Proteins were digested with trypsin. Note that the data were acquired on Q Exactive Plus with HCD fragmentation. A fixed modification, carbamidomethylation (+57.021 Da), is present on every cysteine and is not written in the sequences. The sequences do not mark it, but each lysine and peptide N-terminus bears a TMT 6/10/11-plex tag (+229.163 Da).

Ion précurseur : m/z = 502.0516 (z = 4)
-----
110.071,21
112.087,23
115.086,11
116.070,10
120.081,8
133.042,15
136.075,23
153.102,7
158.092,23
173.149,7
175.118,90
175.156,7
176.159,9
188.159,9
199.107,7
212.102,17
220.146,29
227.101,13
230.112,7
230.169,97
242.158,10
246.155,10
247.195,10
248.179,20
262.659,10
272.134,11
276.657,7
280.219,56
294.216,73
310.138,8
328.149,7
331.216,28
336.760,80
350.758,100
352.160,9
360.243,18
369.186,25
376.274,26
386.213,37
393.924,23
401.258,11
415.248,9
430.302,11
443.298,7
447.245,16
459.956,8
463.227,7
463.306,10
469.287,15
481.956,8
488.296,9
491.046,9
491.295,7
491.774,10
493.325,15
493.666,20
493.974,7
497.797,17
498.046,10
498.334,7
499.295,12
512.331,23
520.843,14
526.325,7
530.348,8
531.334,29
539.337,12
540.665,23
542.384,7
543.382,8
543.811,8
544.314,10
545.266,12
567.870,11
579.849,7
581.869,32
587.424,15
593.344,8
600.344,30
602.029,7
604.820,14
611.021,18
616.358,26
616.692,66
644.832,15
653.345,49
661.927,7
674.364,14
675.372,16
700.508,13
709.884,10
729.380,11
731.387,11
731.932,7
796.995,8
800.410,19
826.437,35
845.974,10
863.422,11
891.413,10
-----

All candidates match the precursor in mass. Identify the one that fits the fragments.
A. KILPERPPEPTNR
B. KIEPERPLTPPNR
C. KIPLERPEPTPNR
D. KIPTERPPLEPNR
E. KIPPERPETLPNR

E = KIPPERPETLPNR.

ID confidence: 99%
Annotation: b2(2+) (350.758) | intact tag (230.169) | y1 (175.118) | b1(2+) (294.216) | y11(2+) (653.345) | y3 (386.213) | y7 (826.437) | b6-NH3(2+) (581.869) | y5 (600.344) | y3-NH3 (369.186) | imm(R-NH3) (112.087) | b10(3+) (540.665) | y1-NH3 (158.092) | b6(3+) (393.924) | b5(2+) (512.331) | p-NH3(4+) (497.797) | y11-NH3(2+) (644.832) | b8(3+) (469.287) | b1 (587.424) | y10(2+) (604.820) | b2 (700.508) | y4 (499.295) | y2-NH3 (272.134) | y6 (729.380) | y8(2+) (491.774) | p-NH3(4+)+i (498.046) | y12(2+) (709.884) | int(PET-H2O) (310.138) | int(PET) (328.149)